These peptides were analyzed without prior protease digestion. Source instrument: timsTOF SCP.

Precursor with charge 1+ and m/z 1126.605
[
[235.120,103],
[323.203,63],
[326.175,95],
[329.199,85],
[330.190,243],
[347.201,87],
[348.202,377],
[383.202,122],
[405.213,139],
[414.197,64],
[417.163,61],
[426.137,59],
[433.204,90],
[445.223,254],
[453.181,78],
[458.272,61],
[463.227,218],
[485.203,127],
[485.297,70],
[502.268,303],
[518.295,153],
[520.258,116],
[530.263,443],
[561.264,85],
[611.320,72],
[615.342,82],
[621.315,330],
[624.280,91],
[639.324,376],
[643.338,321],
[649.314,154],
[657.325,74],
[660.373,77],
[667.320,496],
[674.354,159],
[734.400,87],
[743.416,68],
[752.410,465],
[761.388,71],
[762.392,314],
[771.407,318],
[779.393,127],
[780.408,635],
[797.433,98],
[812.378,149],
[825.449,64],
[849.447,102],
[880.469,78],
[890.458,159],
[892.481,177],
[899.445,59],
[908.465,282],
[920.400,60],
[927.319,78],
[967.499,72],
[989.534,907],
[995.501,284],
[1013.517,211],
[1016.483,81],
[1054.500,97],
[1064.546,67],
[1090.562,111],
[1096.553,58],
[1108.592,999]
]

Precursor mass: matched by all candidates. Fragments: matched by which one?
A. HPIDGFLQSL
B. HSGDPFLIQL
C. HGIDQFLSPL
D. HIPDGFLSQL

A = HPIDGFLQSL. The counts of b and y ions that match are 12 for A, 2 for B, 2 for C and 9 for D.

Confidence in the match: 99%
Peak annotations: prec-H2O = 1108.59, y9 = 989.53, b7 = 780.41, b6 = 667.32, a7 = 752.41, PIDGF internal = 530.26, b3 = 348.20, a6 = 639.32, PIDGFL internal = 643.34, b7-H2O = 762.39, b9 = 995.50, b8 = 908.47, b4 = 463.23, y8 = 892.48, b8-H2O = 890.46, b6-H2O = 649.31, y7 = 779.39, b5 = 520.26, b2 = 235.12, PID internal = 326.18, IDGF internal = 433.20, y3 = 347.20, a8 = 880.47, a9 = 967.50, y7-H2O = 761.39